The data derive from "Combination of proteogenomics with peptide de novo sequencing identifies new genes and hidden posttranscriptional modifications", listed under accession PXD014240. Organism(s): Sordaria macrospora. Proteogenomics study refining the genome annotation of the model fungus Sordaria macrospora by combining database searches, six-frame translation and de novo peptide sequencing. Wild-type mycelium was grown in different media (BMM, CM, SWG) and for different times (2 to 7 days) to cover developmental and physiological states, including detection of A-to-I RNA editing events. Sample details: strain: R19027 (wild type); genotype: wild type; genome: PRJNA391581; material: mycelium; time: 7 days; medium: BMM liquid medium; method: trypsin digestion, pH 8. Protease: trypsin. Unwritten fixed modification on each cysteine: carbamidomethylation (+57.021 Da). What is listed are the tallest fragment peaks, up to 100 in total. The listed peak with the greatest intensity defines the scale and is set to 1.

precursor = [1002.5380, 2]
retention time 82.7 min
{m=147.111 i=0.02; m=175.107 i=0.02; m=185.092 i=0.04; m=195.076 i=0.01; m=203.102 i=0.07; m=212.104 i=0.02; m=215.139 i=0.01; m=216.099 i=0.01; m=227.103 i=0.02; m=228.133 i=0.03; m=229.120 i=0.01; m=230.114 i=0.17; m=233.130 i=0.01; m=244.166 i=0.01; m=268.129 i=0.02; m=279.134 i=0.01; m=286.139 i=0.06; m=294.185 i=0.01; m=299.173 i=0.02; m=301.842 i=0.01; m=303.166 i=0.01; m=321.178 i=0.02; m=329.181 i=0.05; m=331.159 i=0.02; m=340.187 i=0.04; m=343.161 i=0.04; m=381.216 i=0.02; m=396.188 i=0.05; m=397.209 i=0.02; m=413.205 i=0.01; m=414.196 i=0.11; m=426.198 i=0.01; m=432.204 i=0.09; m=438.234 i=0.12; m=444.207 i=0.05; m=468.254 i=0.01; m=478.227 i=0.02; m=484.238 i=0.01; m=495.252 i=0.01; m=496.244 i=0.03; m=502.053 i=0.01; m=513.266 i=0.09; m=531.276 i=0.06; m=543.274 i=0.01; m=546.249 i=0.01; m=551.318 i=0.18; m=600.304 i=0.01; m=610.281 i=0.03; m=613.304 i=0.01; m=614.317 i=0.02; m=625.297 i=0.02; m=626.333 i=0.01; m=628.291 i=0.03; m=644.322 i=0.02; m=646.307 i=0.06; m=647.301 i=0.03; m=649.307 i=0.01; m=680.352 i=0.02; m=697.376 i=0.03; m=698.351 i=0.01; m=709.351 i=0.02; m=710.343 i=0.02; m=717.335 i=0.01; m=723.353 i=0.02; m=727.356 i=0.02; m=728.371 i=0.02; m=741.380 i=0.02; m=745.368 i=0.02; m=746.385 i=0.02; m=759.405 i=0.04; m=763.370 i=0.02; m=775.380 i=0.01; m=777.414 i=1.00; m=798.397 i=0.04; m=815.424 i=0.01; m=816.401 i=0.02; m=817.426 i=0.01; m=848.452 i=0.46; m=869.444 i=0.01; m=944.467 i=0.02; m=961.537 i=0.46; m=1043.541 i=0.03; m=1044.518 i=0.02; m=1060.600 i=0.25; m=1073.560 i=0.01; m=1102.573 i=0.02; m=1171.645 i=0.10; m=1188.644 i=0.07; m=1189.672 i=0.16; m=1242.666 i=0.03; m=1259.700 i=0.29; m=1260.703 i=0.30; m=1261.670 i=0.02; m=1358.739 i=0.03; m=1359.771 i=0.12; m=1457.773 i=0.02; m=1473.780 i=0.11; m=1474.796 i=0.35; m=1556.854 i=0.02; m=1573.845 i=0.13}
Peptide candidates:
1) TTTQVDVAQVLAPELGSFK (confidence 0.99)
Modifications: none
Molecular formula: C89H146N22O30
Theoretical neutral mass: 2003.0575 Da
Explained intensity: 74%
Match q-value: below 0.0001
Protein match: Uncharacterized protein (SMACR_01475, A0A8S8ZT94)
Location: 20-38
Measured neutral mass: 2003.061 Da
Order not shown by the fragments: T3-Q4
Annotated peaks: y7 777.414 | y8 848.452 | y9 961.537 | y12 isotope 1260.703 | y12 1259.700 | y10 1060.600 | y5 551.318 | int(TQ) 230.114 | y4 438.234 | y14 1473.780 | b4-H2O 414.196 | y11-NH3 1171.645 | b5-H2O 513.266 | b4 432.204 | y11 1188.644 | b2 203.102 | b3-H2O 286.139 | b6 646.307 | b5 531.276 | int(TQVD) 444.207 | int(TQV) 329.181 | b8-H2O 798.397 | y7-H2O 759.405 | int(PEL) 340.187 | b2-H2O 185.092 | int(QVD) 343.161 | b10 1043.541 | int(QV) 228.133 | b6-H2O 628.291 | y12-NH3 1242.666 | y6 680.352 | int(PELG) 397.209 | b9 944.467 | y1 147.111 | b7 745.368 | int(TTQ) 331.159 | b8 816.401 | a2 175.107 | b7-H2O 727.356 | int(PE) 227.103 | y3 381.216 | int(TQ-H2O) 212.104 | int(VAQ) 299.173 | int(PELGS) 484.238 | y2 294.185